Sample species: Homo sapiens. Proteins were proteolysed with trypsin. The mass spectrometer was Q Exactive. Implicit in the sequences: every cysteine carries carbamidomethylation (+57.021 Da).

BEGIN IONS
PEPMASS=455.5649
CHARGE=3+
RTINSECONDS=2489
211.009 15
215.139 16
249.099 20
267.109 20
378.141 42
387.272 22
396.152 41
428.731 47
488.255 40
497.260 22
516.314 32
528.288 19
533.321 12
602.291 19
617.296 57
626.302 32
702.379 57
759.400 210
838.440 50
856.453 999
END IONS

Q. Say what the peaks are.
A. {"215.139": "a2", "249.099": "int EH-H2O", "267.109": "int EH", "378.141": "int EEH-H2O", "387.272": "y3", "396.152": "int EEH", "428.731": "y8(2+)", "488.255": "y9-H2O(2+)", "497.260": "y9(2+)", "516.314": "y4", "617.296": "y11-H2O(2+)", "626.302": "y11(2+)", "702.379": "y6", "759.400": "y7", "838.440": "y8-H2O", "856.453": "y8"}

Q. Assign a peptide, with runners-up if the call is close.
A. LEEHPGGEEVLR, probability 0.99